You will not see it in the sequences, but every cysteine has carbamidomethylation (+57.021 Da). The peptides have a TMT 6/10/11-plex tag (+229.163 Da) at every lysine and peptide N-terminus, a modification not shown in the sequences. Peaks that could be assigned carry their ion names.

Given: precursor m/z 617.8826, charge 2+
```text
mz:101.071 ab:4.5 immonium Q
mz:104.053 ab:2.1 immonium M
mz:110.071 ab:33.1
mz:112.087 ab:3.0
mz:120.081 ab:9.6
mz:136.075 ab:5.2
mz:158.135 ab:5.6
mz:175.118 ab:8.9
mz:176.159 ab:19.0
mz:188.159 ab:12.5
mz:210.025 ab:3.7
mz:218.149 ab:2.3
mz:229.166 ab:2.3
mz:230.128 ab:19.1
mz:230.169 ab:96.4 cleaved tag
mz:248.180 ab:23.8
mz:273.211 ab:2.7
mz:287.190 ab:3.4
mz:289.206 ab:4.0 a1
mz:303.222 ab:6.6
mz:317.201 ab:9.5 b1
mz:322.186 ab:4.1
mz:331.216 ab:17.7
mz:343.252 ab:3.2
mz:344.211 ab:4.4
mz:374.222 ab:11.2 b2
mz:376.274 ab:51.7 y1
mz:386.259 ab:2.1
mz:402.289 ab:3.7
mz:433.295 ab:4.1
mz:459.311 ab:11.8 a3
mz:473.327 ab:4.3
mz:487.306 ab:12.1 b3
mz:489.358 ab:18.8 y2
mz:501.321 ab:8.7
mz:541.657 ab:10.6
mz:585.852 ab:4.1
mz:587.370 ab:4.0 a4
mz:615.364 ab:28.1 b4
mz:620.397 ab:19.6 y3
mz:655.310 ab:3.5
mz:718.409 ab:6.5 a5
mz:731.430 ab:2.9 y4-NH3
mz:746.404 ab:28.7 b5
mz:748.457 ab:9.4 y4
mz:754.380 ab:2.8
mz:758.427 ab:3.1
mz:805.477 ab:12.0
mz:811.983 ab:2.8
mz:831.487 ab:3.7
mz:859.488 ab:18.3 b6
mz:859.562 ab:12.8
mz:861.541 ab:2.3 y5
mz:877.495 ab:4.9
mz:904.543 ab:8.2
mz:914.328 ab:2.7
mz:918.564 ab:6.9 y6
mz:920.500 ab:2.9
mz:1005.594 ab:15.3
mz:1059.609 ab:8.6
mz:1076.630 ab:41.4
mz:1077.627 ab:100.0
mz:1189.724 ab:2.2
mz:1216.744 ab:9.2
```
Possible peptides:
* SGIQMIK, near certain
Mods: only the fixed ones; Formula: C49[13C]8H101N11[15N]2O14S; Calculated mass: 1233.7521 Da; Precursor error: -1.2 ppm; Share of listed intensity explained: 43%; Bond coverage: 6 of 6; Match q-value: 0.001; Organism: Nematostella vectensis; Measured neutral mass: 1233.751 Da; Order not fixed by the main ion series: none

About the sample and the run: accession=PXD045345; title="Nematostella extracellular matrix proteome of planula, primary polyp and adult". Material from Nematostella vectensis was analysed. Conditions of this sample: material: decellularized mesoglea (extracellular matrix). Proteins were cut into peptides with trypsin. These spectra were measured on Q Exactive.